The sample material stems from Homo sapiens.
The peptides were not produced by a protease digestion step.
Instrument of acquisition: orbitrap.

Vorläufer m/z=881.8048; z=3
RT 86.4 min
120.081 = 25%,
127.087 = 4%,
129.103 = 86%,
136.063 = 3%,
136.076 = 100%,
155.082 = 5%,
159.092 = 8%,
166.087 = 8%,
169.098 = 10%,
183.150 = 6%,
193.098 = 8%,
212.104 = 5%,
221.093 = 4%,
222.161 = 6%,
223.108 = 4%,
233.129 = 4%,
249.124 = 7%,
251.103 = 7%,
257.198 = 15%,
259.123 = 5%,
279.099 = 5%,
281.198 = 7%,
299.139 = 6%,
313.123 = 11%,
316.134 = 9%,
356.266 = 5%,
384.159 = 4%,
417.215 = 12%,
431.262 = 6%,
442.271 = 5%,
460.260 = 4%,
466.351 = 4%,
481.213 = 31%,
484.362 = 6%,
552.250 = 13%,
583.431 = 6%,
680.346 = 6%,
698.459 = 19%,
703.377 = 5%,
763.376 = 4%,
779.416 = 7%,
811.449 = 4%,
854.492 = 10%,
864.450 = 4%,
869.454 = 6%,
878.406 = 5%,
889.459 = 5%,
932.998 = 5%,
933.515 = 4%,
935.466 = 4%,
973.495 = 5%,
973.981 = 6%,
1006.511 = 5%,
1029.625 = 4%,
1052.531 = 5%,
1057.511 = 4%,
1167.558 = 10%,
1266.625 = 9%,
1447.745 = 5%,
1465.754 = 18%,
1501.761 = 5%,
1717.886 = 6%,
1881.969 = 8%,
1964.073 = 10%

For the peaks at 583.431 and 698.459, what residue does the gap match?
Gap of 115.028 observed, consistent with residue mass 115.027 for aspartate (D).

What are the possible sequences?
KKKVVDPFSKKDWYDVKAPAM(ox)F (very high, 99%)

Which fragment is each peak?
y1 = 166.087, y2 = 313.123, y3 = 384.159, y4 = 481.213, y5 = 552.250, y6 = 680.346, y7 = 779.416, y9 = 1057.511, b2 = 257.198, b2^2 = 129.103, b4 = 484.362, b5 = 583.431, b6 = 698.459, b15^2 = 932.998, b16 = 1964.073, y2-CH4SO = 249.124, y4-CH4SO = 417.215, y16-CH4SO = 1881.969, b4-H2O = 466.351, int. AP = 169.098, int. YD-CO = 251.103, int. YD = 279.099, int. PAM(ox) = 316.134, int. KKV = 356.266, int. KVVD = 442.271, int. PFSK = 460.260, int. PFSKKD = 703.377, imm(F) = 120.081, imm(Y) = 136.076, imm(W) = 159.092

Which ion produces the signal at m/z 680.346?
The m/z 680.346 peak is y6, meaning the last 6 residues (KAPAMF), charge 1+.

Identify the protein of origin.
Small ribosomal subunit protein eS1 (RPS3A, P61247), residues 18 to 39.